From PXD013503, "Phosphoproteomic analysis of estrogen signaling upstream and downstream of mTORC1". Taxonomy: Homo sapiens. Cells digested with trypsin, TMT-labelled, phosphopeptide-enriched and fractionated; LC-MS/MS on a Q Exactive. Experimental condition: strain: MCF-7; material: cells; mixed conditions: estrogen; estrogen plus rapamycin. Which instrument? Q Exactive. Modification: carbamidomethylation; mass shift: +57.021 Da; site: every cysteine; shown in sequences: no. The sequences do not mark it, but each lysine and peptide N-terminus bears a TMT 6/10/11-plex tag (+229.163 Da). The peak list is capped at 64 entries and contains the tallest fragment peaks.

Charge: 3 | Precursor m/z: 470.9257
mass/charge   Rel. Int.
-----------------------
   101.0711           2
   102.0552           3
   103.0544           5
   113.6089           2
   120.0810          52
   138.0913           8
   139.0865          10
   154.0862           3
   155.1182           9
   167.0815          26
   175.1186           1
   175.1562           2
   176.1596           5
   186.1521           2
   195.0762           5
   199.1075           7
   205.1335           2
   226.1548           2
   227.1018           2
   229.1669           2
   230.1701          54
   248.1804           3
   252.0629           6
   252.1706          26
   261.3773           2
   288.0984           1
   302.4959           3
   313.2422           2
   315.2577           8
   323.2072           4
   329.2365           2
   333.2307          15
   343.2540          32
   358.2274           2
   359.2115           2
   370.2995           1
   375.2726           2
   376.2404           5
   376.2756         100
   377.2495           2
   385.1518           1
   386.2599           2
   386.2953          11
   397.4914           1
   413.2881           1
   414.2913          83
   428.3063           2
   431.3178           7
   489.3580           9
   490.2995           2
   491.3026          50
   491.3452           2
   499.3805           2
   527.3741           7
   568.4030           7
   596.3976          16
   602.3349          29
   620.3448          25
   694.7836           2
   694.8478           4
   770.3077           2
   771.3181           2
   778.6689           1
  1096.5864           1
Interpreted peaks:
- y1, 376.2756
- b2, 414.2913
- intact tag, 230.1701
- y2, 491.3026
- b1, 343.2540
- y3-H2O, 602.3349
- y3, 620.3448
- b4-H3PO4, 596.3976
- a2, 386.2953
- a1, 315.2577
- b3, 527.3741
- internal-PE-CO, 199.1075
- imm. E, 102.0552
- a3, 499.3805
- internal-PE, 227.1018
Candidate: LALS(ph)PEDK, 99%
Precursor error: -1.4 ppm; Matched intensity: 62%; Backbone bonds with an ion: 6 of 7; Protein match: Trinucleotide repeat-containing gene 18 protein (TNRC18, O15417); Taxon: Homo sapiens; Precursor neutral mass: 1409.755 Da